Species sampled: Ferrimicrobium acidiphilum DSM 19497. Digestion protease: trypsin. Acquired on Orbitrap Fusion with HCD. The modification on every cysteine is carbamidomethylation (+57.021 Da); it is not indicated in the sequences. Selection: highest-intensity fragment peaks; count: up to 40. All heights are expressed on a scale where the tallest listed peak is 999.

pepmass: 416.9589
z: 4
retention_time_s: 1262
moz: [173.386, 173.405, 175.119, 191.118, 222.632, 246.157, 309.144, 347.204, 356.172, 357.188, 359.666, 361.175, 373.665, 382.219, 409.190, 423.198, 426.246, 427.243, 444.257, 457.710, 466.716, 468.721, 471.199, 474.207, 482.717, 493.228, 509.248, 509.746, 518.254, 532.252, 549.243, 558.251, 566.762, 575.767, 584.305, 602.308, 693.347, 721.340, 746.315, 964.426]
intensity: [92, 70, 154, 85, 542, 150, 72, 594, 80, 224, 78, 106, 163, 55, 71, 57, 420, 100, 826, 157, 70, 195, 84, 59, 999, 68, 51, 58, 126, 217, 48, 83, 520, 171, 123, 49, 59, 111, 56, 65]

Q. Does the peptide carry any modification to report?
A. Nope.

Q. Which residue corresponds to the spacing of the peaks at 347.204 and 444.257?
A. For a gap of 97.053, the match is proline (P), with residue mass 97.053.

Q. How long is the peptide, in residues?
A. Peptide length = 15 residues.

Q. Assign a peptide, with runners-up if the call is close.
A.
* FAHDLHNEVSAPTAR (confident, 99%)

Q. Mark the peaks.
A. y1 at 175.119; y2 at 246.157; y3 at 347.204; y4 at 444.257; y4^2 at 222.632; b3 at 356.172; b4 at 471.199; b6 at 721.340; b6^2 at 361.175; b8 at 964.426; b8^2 at 482.717; b9^2 at 532.252; b10^2 at 575.767; y4-18 at 426.246; b7-18^2 at 409.190; b8-17^2 at 474.207; b10-18^2 at 566.762; a2 at 191.118; a6 at 693.347

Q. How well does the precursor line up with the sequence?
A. The theoretical value, m/z 416.9589, yields a relative error of -0.1 ppm.

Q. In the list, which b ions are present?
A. b3, b4, b6, b8, b9 and b10.